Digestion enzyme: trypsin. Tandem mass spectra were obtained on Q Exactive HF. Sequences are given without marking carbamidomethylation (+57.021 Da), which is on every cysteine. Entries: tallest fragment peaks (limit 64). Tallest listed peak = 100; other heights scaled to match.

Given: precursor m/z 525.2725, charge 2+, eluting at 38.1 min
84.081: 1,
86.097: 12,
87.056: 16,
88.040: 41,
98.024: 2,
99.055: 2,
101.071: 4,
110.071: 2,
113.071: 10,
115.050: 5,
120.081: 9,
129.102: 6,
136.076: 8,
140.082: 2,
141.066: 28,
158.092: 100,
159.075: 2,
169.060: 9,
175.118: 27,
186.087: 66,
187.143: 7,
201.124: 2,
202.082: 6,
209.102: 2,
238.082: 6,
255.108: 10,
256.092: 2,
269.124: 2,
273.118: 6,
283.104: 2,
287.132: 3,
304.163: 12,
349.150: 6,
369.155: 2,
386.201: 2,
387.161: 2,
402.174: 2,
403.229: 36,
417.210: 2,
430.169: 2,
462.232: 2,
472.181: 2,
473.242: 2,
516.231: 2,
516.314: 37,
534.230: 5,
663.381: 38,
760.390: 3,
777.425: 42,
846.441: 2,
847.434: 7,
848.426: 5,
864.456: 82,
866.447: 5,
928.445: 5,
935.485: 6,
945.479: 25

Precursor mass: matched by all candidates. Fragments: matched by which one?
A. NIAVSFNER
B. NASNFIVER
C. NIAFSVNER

B, peptide NASNFIVER. Matched b and y ions by option: 3 for A, 12 for B and 3 for C.

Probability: 99%
Assigned peaks: 86.097 (immonium L/I), 87.056 (a1), 120.081 (immonium F), 141.066 (AS-H2O internal), 158.092 (a2), 159.075 (AS internal), 169.060 (b2-NH3), 175.118 (y1), 186.087 (b2), 202.082 (SN internal), 255.108 (b3-H2O), 256.092 (b3-NH3), 273.118 (b3), 287.132 (y2-NH3), 304.163 (y2), 349.150 (SNF internal), 369.155 (b4-H2O), 386.201 (y3-NH3), 387.161 (b4), 403.229 (y3), 462.232 (SNFI internal), 516.314 (y4), 534.230 (b5), 663.381 (y5), 760.390 (y6-NH3), 777.425 (y6), 846.441 (y7-H2O), 847.434 (y7-NH3), 864.456 (y7), 935.485 (y8)